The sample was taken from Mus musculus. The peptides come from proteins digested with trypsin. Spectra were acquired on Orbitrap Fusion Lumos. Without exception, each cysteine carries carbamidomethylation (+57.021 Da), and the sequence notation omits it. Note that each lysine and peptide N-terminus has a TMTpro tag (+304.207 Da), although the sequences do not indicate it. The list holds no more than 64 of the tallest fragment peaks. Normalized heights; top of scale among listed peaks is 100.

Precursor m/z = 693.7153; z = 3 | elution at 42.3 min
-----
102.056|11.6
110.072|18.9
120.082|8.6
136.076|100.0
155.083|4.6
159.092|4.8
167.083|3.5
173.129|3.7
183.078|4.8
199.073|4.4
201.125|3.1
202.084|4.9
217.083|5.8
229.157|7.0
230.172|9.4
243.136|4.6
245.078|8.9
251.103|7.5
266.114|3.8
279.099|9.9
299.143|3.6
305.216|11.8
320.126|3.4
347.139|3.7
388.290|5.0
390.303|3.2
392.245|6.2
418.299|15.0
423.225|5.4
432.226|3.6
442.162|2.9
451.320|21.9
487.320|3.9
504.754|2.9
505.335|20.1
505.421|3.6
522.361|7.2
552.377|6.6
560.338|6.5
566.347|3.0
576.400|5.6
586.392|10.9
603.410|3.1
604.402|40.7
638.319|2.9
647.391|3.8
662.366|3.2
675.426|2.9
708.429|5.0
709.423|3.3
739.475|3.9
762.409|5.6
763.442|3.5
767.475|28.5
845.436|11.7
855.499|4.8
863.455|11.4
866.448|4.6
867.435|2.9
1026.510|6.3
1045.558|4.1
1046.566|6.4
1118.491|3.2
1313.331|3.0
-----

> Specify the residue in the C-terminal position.
Residue: lysine (K).

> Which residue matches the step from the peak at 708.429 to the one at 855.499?
Subtraction gives 147.070, which matches the residue mass of phenylalanine (F) (147.068).

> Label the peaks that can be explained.
102.056 imm(E)
120.082 imm(F)
136.076 imm(Y)
305.216 cleaved tag
392.245 b1
451.320 y1
505.335 y2-NH3
522.361 y2
560.338 b3
708.429 y4
762.409 b5
845.436 b6-H2O
855.499 y5
863.455 b6
1026.510 b7

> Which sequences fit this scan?
#1 SPASDTYVVFGEAK | very high

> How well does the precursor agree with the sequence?
The error is +2.9 ppm relative to the theoretical m/z of 693.7133.

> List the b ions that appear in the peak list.
b1, b3, b5, b6 and b7.